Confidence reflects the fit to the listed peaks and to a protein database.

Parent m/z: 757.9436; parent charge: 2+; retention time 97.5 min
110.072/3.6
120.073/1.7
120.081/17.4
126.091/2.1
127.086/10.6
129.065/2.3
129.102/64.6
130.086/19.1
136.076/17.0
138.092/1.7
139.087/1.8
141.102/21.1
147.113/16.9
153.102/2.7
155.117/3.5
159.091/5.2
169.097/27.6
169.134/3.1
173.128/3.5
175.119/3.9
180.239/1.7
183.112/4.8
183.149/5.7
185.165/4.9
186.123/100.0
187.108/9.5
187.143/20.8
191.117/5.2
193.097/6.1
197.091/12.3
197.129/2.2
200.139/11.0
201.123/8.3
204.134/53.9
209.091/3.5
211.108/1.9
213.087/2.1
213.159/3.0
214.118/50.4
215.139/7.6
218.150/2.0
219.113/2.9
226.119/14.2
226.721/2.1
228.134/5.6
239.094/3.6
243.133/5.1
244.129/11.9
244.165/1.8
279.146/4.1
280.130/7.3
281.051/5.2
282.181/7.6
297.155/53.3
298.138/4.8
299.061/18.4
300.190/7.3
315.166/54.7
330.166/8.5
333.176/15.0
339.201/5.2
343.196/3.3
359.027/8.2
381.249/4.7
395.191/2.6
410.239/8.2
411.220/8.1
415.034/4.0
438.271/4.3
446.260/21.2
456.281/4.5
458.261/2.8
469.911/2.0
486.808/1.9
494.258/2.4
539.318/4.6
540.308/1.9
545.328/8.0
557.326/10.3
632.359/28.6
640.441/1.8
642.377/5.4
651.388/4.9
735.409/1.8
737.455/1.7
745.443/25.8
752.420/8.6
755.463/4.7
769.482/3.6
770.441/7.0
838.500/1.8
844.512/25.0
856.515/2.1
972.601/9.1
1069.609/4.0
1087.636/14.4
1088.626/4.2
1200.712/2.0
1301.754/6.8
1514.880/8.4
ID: NVTIDKVISVLEGK
How sure: 99%
Modifications: none
Molecular formula: C67H119N17O22
Calculated mass: 1513.8716 Da
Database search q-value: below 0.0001
Protein match: AcrB/AcrD/AcrF family protein (BG04_3362, A0A0B6AQ55)
Residues: 196-209
Peak annotations:
| m/z | ion |
|---|---|
| 186.123 | a2 |
| 129.102 | y1-18 |
| 315.166 | b3 |
| 204.134 | y2 |
| 297.155 | b3-18 |
| 214.118 | b2 |
| 632.359 | y6 |
| 745.443 | y7 |
| 844.512 | y8 |
| 446.260 | y4 |
| 187.143 | int. TI-28 |
| 130.086 | y1-17 |
| 147.113 | y1 |
| 333.176 | y3 |
| 1087.636 | y10 |
| 197.091 | b2-17 |
| 244.129 | int. DK |
| 187.108 | y2-17 |
| 972.601 | y9 |
| 330.166 | int. TID |
| 1514.880 | precursor |
| 201.123 | int. VT |
| 410.239 | b4-18 |
| 411.220 | b4-17 |
| 545.328 | y5 |
| 282.181 | int. VIS-18 |
| 215.139 | int. TI |
| 300.190 | int. VIS |
| 770.441 | b7 |
| 1301.754 | y12 |
| 642.377 | y12-18^2+ |
| 243.133 | int. LE |
| 651.388 | y12^2+ |
| 185.165 | int. VI-28 |
| 183.112 | int. VT-18 |
| 298.138 | b3-17 |
| 456.281 | int. IDKV |
| 173.128 | int. VT-28 |
| 343.196 | int. DKV |
| 213.159 | int. VI |
| 458.261 | int. TIDK |
| 197.129 | int. TI-18 |
| 1200.712 | y11 |
| 486.808 | y9^2+ |

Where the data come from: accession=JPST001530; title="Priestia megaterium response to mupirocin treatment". The sample originates from Priestia megaterium NBRC 15308 = ATCC 14581. The sample: strain: NBRC 15308 (ATCC 14581). The digest was prepared with trypsin. The peptides were measured on Q Exactive.